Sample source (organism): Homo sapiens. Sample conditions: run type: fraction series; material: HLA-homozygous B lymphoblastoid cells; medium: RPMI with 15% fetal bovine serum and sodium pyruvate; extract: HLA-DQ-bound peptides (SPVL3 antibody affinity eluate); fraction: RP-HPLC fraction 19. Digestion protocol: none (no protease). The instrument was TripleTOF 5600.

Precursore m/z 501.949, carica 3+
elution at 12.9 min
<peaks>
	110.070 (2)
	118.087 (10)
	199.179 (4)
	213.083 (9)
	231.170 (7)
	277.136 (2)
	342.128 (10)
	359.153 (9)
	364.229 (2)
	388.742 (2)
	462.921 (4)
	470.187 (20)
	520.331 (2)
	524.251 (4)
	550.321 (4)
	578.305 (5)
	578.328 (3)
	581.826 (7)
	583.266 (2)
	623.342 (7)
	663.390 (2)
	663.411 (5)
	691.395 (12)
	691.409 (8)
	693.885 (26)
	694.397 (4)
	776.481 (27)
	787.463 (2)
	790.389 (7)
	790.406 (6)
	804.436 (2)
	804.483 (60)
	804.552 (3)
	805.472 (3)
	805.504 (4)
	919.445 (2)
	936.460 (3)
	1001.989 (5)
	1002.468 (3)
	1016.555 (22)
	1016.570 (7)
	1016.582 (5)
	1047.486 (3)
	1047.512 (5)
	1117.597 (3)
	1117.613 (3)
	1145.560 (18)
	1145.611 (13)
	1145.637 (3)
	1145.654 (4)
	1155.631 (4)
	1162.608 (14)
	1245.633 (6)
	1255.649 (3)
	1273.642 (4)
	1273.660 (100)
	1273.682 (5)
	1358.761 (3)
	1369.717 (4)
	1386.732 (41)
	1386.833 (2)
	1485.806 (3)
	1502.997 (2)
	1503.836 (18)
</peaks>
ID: IIHRNGIPDEQIV
Conf.: 99%
PTMs: none
Matched intensity: 56%
Bond coverage: 8 of 12
Source protein: Legumain (LGMN, Q99538)
Organism: Homo sapiens
Neutral mass: 1502.825 Da
Residues the ladder does not order: I1-H3, N5-G6, P8-D9
Matched peaks:
H immonium 110.070
y1 118.087
a2 199.179
y2 231.170
internal PDE 342.128
b3 364.229
internal PDEQ 470.187
b4 520.331
b6 691.395
b12^2+ 693.885
b7-NH3 787.463
b7 804.483
b9 1016.570
a10 1117.613
b10 1145.611
b11-H2O 1255.649
b11 1273.660
a12 1358.761
b12-NH3 1369.717
b12 1386.732